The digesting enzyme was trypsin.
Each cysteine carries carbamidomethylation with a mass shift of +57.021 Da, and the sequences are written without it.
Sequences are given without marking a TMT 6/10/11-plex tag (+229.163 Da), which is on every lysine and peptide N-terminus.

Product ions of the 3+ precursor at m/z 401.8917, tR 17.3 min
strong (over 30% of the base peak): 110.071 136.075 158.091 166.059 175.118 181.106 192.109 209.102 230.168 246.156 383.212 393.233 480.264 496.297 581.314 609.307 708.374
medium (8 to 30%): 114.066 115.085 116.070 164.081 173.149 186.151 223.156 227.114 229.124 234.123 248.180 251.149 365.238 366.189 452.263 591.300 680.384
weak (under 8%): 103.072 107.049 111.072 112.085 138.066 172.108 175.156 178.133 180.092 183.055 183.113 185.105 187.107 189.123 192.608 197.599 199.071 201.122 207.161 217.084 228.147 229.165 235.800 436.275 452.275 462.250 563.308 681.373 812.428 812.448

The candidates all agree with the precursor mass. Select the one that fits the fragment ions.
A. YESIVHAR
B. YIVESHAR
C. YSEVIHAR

Choice C, YSEVIHAR. Matching b and y ions: 6 for A, 5 for B and 9 for C.

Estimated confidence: 0.99
Interpreted peaks:
175.118	y1 +R
246.156	y2 +A
383.212	y3 +H
192.109	y3^2
496.297	y4 +I
393.233	b1 +Y
480.264	b2 +S
609.307	b3 +E
708.374	b4 +V
158.091	y1-17
366.189	y3-17
462.250	b2-18
591.300	b3-18
365.238	a1
452.275	a2
581.314	a3
181.106	int. HA-28
209.102	int. HA
223.156	int. IH-28
251.149	int. IH
110.071	immonium H
112.085	immonium R-17
136.075	immonium Y
230.168	tag ion